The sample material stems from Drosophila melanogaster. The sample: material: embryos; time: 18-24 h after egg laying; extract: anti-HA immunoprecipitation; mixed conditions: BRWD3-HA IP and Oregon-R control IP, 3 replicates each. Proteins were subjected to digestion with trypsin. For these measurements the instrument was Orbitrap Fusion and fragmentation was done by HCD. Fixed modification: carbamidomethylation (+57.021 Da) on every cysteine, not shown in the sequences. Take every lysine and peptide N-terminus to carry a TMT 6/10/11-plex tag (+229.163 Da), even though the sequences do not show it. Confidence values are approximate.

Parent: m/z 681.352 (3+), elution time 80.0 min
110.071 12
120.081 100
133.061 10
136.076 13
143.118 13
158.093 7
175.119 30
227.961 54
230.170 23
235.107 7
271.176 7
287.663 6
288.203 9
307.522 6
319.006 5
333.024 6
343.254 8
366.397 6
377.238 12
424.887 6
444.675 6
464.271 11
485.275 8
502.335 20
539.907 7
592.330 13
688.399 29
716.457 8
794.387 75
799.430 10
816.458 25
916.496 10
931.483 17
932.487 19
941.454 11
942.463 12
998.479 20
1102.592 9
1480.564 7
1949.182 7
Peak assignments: 120.081: imm(F); 158.093: y1-NH3; 175.119: y1; 230.170: tag ion; 271.176: y2-NH3; 288.203: y2; 377.238: b1; 464.271: b2; 502.335: y4; 592.330: b3; 688.399: y6; 794.387: b5; 799.430: y7-NH3; 816.458: y7; 931.483: y8; 932.487: y8 M+1; 941.454: b6; 942.463: b6 M+1; 998.479: b7
Putative peptide: FSQSDFGLDQGETLLR
Reliability: 99%
Other contenders: none
Modifications: only the fixed ones; Elemental formula: C87[13C]4H141N22[15N]O30; Cleavages seen: 12 of 15; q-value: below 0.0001; Organism: Drosophila melanogaster